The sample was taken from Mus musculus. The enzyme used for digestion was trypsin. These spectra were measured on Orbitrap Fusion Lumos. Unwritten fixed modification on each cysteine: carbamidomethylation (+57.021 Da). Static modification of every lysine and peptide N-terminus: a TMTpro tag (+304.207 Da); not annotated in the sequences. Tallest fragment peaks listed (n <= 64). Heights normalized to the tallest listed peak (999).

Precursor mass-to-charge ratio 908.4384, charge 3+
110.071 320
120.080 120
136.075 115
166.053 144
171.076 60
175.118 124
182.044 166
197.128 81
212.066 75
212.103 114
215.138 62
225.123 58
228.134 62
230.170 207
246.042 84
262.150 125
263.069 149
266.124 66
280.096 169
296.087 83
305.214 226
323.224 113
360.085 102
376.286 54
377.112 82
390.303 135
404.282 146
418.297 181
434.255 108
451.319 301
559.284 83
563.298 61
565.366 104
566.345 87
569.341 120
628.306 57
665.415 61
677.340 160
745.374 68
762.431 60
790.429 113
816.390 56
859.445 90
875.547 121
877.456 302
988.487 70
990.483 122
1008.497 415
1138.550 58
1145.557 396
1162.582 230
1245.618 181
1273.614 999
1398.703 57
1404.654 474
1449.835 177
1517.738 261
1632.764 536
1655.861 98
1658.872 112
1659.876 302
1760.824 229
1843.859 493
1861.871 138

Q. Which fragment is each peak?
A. 166.053 y(1) +M[+15.9949] | 280.096 y(2) +N | 434.255 b(1) +E | 563.298 b(2) +E | 677.340 b(3) +N | 790.429 b(4) +L | 877.456 b(5) +S | 1008.497 b(6) +M | 1145.557 b(7) +H | 1273.614 b(8) +Q | 1404.654 b(9) +M | 1517.738 b(10) +L | 1632.764 b(11) +D | 1760.824 b(12) +Q | 1861.871 b(13) +T | 263.069 y(2)-NH3 | 377.112 y(3)-NH3 | 859.445 b(5)-H2O | 990.483 b(6)-H2O | 628.306 b(8)-H2O 2+ | 1843.859 b(13)-H2O | 762.431 a(4) | 1245.618 a(8) | 197.128 internal-TL-H2O | 215.138 internal-TL | 228.134 internal-NL | 266.124 internal-HQ | 110.071 Imm-H | 305.214 tag ion

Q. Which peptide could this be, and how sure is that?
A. EENLSMHQMLDQTLLELNNM[+15.9949]
Confidence: 0.99
Other contenders: nothing close

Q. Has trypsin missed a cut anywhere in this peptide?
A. None present.

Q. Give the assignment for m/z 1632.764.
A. For m/z 1632.764, the assignment is b(11): the first 11 residues (EENLSMHQMLD), charge 1+.

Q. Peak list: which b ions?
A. b1, b2, b3, b4, b5, b6, b7, b8, b9, b10, b11, b12 and b13.

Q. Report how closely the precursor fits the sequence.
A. Since the calculated m/z is 908.4385, the error works out to -0.1 ppm.